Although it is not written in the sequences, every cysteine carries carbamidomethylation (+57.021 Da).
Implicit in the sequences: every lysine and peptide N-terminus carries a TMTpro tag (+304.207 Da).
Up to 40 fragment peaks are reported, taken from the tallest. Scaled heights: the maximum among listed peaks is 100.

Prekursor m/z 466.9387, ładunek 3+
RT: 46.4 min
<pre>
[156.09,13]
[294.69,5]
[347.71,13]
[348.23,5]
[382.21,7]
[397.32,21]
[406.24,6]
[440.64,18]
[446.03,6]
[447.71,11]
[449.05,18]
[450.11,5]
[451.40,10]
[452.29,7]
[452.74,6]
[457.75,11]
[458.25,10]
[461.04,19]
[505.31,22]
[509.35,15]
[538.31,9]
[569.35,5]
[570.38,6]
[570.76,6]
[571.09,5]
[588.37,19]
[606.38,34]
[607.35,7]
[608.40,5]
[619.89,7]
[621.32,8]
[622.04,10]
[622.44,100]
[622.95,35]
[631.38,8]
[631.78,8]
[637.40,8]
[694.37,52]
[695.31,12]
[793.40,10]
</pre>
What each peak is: 156.09 is y1 +H | 382.21 is y3 +PE | 538.31 is y4 +R | 637.40 is y5 +V | 694.37 is y6 +G | 347.71 is y6^2+ | 793.40 is y7 +V | 397.32 is y7^2+ | 447.71 is y8^2+ +T | 406.24 is b1 +T | 505.31 is b2 +V | 606.38 is b3 +T | 509.35 is b7^2+ | 622.44 is b9^2+ +PE | 588.37 is b3-18 | 461.04 is p-18^3+ | 607.35 is b3 iso1 | 695.31 is y6 iso1
Match: TVTVGVRPEH - high, 99%
Molecular formula: C55[13C]7H104N16[15N]2O18
Mass error: -0.6 ppm
Backbone bonds with an ion: 8 of 9
Precursor neutral mass: 1397.794 Da
Specificity: one end was not made by the enzyme
Residues whose order the peaks leave open: P8-E9

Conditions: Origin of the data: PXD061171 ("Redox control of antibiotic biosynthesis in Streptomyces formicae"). The sample under study is from Streptomyces formicae. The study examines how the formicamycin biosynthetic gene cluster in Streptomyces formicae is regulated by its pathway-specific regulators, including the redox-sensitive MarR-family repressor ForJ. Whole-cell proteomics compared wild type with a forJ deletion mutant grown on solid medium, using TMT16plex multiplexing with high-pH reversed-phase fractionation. The peptides result from digestion with trypsin. Instrument: Orbitrap Eclipse; fragmentation: CID. The fragment scans are low resolution (about ±0.5 m/z).